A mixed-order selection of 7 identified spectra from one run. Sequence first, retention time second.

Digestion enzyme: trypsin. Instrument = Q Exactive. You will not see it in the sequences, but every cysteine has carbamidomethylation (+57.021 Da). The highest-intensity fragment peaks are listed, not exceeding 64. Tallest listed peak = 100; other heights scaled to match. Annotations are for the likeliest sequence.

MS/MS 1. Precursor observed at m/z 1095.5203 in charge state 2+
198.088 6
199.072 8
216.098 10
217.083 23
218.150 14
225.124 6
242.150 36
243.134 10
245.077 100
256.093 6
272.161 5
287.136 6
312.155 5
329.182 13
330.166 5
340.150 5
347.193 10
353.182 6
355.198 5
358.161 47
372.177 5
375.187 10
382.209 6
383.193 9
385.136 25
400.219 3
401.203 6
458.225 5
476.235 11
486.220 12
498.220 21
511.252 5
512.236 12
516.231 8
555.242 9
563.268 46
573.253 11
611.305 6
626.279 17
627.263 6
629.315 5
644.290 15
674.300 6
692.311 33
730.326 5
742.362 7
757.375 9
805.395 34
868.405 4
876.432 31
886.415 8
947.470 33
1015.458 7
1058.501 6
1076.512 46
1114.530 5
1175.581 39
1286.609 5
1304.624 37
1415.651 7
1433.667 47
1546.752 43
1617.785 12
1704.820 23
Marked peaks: 198.088: int. QS-H2O, 216.098: int. QS, 217.083: a2, 218.150: y2, 225.124: int. EL-H2O, 242.150: int. LQ, 243.134: int. EL, 245.077: b2, 272.161: int. SAL, 287.136: int. QSA, 329.182: y3-H2O, 330.166: a3, 340.150: b3-H2O, 347.193: y3, 358.161: b3, 372.177: int. LEE, 400.219: int. LQSA, 401.203: int. SALE, 458.225: y4-H2O, 476.235: y4, 486.220: b4, 555.242: b5-H2O, 563.268: y5, 573.253: b5, 626.279: b6-H2O, 627.263: b6-NH3, 644.290: b6, 674.300: y6-H2O, 692.311: y6, 757.375: b7, 805.395: y7, 868.405: b8-H2O, 876.432: y8, 886.415: b8, 947.470: y9, 1015.458: b9, 1058.501: y10-H2O, 1076.512: y10, 1114.530: b10, 1175.581: y11, 1286.609: y12-H2O, 1304.624: y12, 1415.651: y13-H2O, 1433.667: y13, 1546.752: y14, 1617.785: y15, 1704.820: y16
Putative IDs:
1. DELQSALEEVEAALESEEAK (0.99)
RT: 118.2 min

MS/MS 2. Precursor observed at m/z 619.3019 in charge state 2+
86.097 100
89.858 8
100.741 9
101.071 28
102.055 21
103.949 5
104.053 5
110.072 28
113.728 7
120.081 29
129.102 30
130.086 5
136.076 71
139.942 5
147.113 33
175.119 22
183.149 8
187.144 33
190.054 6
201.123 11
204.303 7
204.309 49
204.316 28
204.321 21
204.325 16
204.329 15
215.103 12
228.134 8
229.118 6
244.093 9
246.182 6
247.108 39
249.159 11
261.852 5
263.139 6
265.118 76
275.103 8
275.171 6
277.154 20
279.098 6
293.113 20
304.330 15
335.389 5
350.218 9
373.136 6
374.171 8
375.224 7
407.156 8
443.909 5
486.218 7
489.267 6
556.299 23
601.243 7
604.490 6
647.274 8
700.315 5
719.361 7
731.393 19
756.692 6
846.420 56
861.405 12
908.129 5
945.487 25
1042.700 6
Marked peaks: 86.097: L/I immonium, 102.055: a1, 129.102: y1-H2O, 130.086: y1-NH3, 136.076: Y immonium, 147.113: y1, 201.123: int. DI-CO, 215.103: int. VD, 229.118: int. DI, 244.093: int. EN, 246.182: y2, 263.139: int. YV, 265.118: a2, 275.103: b2-H2O, 293.113: b2, 373.136: int. ENE, 374.171: b3-H2O, 375.224: y3, 486.218: int. IENE, 489.267: y4, 731.393: y6, 846.420: y7, 945.487: y8
Putative IDs:
1. EYVDIENEVK (0.99)
RT: 55.9 min

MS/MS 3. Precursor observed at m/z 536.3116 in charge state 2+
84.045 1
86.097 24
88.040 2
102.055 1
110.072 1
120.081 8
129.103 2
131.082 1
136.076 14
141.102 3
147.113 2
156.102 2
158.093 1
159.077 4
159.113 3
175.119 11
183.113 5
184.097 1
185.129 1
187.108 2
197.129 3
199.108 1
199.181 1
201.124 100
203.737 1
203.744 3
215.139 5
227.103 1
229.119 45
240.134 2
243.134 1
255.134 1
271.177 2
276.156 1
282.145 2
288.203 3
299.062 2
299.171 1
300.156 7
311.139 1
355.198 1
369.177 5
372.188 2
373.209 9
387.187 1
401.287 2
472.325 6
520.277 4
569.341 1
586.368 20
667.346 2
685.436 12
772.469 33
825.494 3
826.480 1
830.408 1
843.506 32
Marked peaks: 86.097: L/I immonium, 88.040: a1, 131.082: int. AS-CO, 158.093: y1-NH3, 159.077: int. AS, 159.113: int. SV-CO, 175.119: y1, 185.129: int. LA, 187.108: int. SV, 201.124: a2, 229.119: b2, 271.177: y2-NH3, 282.145: b3-H2O, 288.203: y2, 299.171: int. NAL, 300.156: b3, 369.177: b4-H2O, 372.188: int. ASVN, 387.187: b4, 401.287: y3, 472.325: y4, 569.341: y5-NH3, 586.368: y5, 685.436: y6, 772.469: y7, 825.494: y8-H2O, 826.480: y8-NH3, 843.506: y8
Putative IDs:
1. DLASVNALLR (0.99)
RT: 74.9 min

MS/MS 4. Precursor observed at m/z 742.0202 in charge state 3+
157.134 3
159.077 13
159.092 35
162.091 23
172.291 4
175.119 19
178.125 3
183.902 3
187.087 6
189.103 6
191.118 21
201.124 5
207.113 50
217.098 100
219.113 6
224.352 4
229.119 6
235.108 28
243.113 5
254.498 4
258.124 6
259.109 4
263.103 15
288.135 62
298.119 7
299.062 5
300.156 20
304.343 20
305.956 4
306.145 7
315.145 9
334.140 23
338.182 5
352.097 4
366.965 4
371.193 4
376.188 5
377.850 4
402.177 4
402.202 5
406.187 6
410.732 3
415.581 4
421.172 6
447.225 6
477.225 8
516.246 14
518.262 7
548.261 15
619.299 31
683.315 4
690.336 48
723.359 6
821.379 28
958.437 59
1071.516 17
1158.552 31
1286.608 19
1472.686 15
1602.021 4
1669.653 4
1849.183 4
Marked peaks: 159.077: int. SA, 159.092: W immonium, 175.119: y1, 191.118: int. AF-CO, 201.124: int. SL, 207.113: a2, 217.098: b2-H2O, 219.113: int. AF, 229.119: int. DL, 235.108: b2, 258.124: int. AW, 263.103: int. FD, 288.135: b3-H2O, 300.156: int. DLA, 306.145: b3, 315.145: int. WQ, 334.140: int. AFD, 338.182: int. SLH, 376.188: int. FDL, 402.177: int. WQS, 406.187: y3, 421.172: int. SAFD, 447.225: int. AFDL, 477.225: y4, 548.261: y5, 619.299: y6, 690.336: y7, 821.379: y8, 958.437: y9, 1071.516: y10, 1158.552: y11, 1286.608: y12, 1472.686: y13
Putative IDs:
1. FSAFDLAWQSLHMAAAAACR (0.99)
RT: 111.8 min

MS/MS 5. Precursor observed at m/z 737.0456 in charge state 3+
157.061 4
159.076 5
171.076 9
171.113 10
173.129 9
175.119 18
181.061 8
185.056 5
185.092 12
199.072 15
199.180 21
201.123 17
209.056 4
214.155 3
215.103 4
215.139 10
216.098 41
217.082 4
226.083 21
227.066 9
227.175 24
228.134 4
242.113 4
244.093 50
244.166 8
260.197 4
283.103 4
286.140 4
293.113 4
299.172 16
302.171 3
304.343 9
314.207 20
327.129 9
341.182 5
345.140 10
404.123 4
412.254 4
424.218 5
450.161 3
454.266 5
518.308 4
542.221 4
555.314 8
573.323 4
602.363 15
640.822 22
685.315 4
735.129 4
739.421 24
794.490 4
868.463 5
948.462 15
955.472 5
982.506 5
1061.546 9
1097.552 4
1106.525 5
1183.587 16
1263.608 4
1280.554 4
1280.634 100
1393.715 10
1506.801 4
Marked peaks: 159.076: int. TG, 173.129: int. SI-CO, 175.119: y1, 185.092: int. PS, 199.180: int. IL-CO, 201.123: int. SI, 216.098: a2, 226.083: b2-H2O, 227.066: b2-NH3, 227.175: int. IL, 228.134: int. NI, 244.093: b2, 302.171: int. TSI, 314.207: int. SIL, 327.129: b3-H2O, 345.140: b3, 542.221: int. PSNNE, 602.363: y5, 640.822: y11++, 685.315: b7-H2O, 739.421: y6, 868.463: y7, 982.506: y8, 1183.587: y10, 1263.608: y11-NH3, 1280.634: y11, 1393.715: y12, 1506.801: y13
Putative IDs:
1. NETGTSILIPSNNEHSNILR (0.99)
RT: 63.3 min

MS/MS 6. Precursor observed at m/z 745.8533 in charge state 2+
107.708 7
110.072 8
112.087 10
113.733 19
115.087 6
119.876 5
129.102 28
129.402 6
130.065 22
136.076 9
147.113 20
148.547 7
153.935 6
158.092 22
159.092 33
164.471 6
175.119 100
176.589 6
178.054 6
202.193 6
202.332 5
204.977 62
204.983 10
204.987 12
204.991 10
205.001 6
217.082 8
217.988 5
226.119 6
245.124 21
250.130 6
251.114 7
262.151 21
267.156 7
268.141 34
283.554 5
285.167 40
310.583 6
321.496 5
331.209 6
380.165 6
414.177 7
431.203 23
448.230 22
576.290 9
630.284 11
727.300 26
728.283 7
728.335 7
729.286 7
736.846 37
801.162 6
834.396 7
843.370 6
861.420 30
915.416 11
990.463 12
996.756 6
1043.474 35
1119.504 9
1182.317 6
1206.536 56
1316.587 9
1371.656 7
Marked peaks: 112.087: R-NH3 immonium, 158.092: y1-NH3, 159.092: W immonium, 175.119: y1, 217.082: int. SE, 245.124: y2-NH3, 262.151: y2, 267.156: b2-H2O, 268.141: b2-NH3, 285.167: b2, 431.203: y3-NH3, 448.230: y3, 576.290: y4, 630.284: b5, 727.300: b6-H2O, 728.283: b6-NH3, 736.846: precursor-H2O++, 861.420: y7, 915.416: b8, 990.463: y8, 1043.474: b9, 1119.504: y9, 1206.536: y10, 1316.587: b11
Putative IDs:
1. QRSEEDGLQWSR (0.99)
RT: 43.6 min

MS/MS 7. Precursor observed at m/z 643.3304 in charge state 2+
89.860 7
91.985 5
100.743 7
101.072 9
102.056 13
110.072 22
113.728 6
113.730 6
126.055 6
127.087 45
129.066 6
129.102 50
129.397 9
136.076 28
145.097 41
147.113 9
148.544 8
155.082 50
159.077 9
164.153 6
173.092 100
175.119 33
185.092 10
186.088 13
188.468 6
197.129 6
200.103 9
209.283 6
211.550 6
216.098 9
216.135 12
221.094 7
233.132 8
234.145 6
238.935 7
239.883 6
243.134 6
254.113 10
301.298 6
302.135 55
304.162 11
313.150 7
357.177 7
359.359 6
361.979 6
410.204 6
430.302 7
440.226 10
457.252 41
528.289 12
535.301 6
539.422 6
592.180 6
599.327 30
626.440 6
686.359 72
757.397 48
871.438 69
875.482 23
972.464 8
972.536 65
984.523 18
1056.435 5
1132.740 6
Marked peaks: 102.056: E immonium, 145.097: a2, 155.082: b2-H2O, 159.077: int. AS, 173.092: b2, 175.119: y1, 186.088: int. NA, 243.134: int. EL, 302.135: b3, 357.177: int. ELN, 440.226: y4-NH3, 457.252: y4, 528.289: y5, 599.327: y6, 686.359: y7, 757.397: y8, 871.438: y9, 984.523: y10
Putative IDs:
1. TAELNASAAPNAR (0.99)
RT: 34.2 min